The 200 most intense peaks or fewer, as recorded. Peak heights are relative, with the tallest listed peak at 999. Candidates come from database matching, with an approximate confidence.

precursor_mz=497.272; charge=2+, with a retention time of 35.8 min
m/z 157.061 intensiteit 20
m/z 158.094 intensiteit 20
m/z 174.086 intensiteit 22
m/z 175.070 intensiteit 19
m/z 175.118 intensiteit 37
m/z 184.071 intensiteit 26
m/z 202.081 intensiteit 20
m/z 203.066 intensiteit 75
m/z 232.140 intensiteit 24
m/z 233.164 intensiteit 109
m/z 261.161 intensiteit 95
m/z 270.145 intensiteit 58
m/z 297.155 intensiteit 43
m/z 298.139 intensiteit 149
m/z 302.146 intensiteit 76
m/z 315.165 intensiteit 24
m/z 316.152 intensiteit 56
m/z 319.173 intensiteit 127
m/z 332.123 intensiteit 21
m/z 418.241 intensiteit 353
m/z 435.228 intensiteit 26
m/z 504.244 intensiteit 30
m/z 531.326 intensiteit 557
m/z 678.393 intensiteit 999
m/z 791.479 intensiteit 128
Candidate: DSLFEVKR
Chance of being right: 98%
Formula: C44H72N12O14
Calculated monoisotopic mass: 992.5291 Da
Matched intensity: 72%
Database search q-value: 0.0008
Order not fixed by the main ion series: D1-S2, E5-K7
Peak assignments:
  158.094 y1-NH3
  175.070 a2
  175.118 y1
  203.066 b2
  233.164 LF-CO internal
  261.161 LF internal
  298.139 b3-H2O
  316.152 b3
  531.326 y4
  678.393 y5
  791.479 y6

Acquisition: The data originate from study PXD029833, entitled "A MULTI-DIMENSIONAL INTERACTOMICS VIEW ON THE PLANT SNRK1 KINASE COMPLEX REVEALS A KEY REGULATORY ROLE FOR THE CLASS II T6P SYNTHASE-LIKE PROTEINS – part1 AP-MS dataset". Material from Arabidopsis thaliana was analysed. Protease: trypsin.